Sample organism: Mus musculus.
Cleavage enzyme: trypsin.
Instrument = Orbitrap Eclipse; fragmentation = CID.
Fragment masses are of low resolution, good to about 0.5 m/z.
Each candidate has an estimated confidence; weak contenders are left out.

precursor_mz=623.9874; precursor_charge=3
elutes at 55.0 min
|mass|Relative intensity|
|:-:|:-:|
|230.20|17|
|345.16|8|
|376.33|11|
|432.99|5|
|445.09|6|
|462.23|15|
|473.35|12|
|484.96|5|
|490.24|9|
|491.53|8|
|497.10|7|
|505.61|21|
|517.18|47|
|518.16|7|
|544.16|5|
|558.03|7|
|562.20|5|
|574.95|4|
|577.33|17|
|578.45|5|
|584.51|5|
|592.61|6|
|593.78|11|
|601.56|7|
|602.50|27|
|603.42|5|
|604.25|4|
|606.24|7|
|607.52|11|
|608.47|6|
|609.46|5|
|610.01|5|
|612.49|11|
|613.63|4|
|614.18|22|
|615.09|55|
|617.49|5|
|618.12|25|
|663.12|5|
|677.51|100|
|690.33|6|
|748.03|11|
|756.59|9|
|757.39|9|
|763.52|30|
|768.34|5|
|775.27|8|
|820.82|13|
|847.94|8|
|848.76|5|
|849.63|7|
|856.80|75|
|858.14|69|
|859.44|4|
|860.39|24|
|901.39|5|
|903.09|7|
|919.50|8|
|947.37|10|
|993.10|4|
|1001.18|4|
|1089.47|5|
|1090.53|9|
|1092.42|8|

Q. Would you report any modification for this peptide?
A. Yes, this peptide carries a TMT 6/10/11-plex tag on the N-terminus and a TMT 6/10/11-plex tag on K12.

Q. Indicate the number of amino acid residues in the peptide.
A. Length: 12 residues.

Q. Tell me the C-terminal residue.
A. Lysine (K).

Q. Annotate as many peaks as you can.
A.
ion	m/z
b1	345.16
y1	376.33
b6++	462.23
y2	490.24
b7++	505.61
b3	517.18
b3 13C	518.16
y3	577.33
y3 13C	578.45
prec-H2O+++	618.12
y9++	677.51
b11++	748.03
y11++	763.52
y5	860.39
y6	947.37
b8-H2O	1089.47

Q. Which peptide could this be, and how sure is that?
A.
- (+229.16)-DGDSYRSPWSNK(+229.16)	99%

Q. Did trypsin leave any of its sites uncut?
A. 1 left uncut: after R6.

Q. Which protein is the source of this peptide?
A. F-actin-capping protein subunit beta (Capzb, P47757), residues 67 to 78.